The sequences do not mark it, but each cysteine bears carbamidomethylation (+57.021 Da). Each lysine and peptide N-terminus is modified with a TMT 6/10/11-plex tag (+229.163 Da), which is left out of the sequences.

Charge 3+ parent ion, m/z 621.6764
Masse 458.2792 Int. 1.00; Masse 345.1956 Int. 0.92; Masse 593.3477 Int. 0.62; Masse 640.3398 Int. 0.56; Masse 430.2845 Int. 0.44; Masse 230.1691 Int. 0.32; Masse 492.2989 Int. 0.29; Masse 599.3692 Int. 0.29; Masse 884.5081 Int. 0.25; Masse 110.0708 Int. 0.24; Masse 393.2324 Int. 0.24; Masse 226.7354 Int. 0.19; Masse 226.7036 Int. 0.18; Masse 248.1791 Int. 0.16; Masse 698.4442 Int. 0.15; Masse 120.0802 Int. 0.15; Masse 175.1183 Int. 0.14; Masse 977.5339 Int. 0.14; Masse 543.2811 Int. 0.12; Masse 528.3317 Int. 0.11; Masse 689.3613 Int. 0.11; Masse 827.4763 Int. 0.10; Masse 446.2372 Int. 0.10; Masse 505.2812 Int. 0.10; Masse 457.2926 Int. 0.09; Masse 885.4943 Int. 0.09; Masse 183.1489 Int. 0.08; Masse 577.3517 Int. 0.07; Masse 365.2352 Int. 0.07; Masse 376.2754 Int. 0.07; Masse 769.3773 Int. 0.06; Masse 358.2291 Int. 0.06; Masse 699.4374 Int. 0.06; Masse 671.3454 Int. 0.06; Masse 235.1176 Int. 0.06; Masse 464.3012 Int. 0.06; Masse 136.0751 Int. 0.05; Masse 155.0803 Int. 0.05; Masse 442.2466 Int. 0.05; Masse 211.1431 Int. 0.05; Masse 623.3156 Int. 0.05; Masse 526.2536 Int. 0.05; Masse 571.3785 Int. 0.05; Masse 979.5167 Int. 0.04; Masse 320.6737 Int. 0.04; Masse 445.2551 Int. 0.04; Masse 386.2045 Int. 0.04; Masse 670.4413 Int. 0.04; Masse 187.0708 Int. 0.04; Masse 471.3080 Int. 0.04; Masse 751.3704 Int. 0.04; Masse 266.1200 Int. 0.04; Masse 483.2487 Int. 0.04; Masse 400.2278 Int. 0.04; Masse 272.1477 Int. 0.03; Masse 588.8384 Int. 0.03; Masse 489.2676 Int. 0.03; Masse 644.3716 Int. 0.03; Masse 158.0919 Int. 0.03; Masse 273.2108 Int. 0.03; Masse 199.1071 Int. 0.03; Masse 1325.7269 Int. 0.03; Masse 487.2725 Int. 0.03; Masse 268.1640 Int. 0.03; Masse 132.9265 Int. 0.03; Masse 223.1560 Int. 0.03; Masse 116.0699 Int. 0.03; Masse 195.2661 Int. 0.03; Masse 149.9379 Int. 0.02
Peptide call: QLGAVEGPLEPPPSSR
Probability: 99%
Monoisotopic mass: 1862.0101 Da
Measured neutral mass: 1862.007 Da
Marked peaks: y6 at 640.34; whole tag at 230.17; b4 at 599.37; b7 at 884.51; b5 at 698.44; y1 at 175.12; y5 at 543.28; b3 at 528.33; b6 at 827.48; y4 at 446.24; y7 at 769.38; b1 at 358.23; b5 M+1 at 699.44; y6-NH3 at 623.32; y5-NH3 at 526.25; a4 at 571.38; y9 at 979.52; y6++ at 320.67; a5 at 670.44; b2 at 471.31; y7-H2O at 751.37; y5++ at 272.15; y1-NH3 at 158.09; GPL internal at 268.16

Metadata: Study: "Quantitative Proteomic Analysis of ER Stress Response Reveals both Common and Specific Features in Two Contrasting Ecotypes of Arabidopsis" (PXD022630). Sampled organism(s): Arabidopsis thaliana. Conditions of this sample: material: whole seedlings. Digestion protease: trypsin. Data were collected with HCD fragmentation on Q Exactive.